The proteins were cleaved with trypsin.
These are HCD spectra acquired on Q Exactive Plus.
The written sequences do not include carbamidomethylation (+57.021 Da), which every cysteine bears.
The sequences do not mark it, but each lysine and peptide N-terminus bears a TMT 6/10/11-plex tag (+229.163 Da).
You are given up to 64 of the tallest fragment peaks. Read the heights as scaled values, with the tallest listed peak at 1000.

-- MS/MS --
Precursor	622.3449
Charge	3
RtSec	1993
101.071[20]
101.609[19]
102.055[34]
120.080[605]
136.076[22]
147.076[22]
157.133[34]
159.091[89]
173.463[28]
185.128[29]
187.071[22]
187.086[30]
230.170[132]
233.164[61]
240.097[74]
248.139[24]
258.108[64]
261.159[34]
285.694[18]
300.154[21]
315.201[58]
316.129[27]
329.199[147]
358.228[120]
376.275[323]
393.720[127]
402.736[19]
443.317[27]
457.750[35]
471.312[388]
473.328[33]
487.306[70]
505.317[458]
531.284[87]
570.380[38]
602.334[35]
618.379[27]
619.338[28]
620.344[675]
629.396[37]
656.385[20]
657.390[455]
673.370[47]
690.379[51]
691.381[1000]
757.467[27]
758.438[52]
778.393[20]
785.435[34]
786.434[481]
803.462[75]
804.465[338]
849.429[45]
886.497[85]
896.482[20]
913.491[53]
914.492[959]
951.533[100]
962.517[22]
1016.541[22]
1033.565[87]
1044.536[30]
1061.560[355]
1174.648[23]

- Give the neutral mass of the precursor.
  1864.013 Da, which is the difference m/z − 1.00728 multiplied by 3.

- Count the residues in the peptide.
  The peptide has 11 residues.

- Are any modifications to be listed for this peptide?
  Modifications to report: none.

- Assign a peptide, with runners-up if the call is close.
  QLWEQFLADEK
Confidence in the match: 99%

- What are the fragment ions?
  691.381 y4
914.492 b5
620.344 y3
120.080 imm. F
786.434 b4
505.317 y2
657.390 b3
471.312 b2
1061.560 b6
804.465 y5
376.275 y1
230.170 whole tag
358.228 b1
951.533 y6
159.091 imm. W
1033.565 a6
886.497 a5
240.097 internal EQ-H2O
487.306 y2-H2O
258.108 internal EQ
233.164 internal FL-CO
758.438 a4
673.370 y4-H2O
629.396 a3
602.334 y3-H2O
261.159 internal FL
102.055 imm. E
157.133 internal LA-CO
1044.536 b6-NH3
185.128 internal LA
443.317 a2
316.129 internal WE
1174.648 b7
187.071 internal AD
300.154 internal LAD
896.482 b5-H2O
101.071 imm. Q
402.736 y5++

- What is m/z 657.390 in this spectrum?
  The peak at m/z 657.390 is the ion b3, which here means the first 3 residues (QLW), charge 1+.

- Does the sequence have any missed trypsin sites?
  The peptide contains none.

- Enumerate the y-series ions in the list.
  y1, y2, y3, y4, y5 and y6.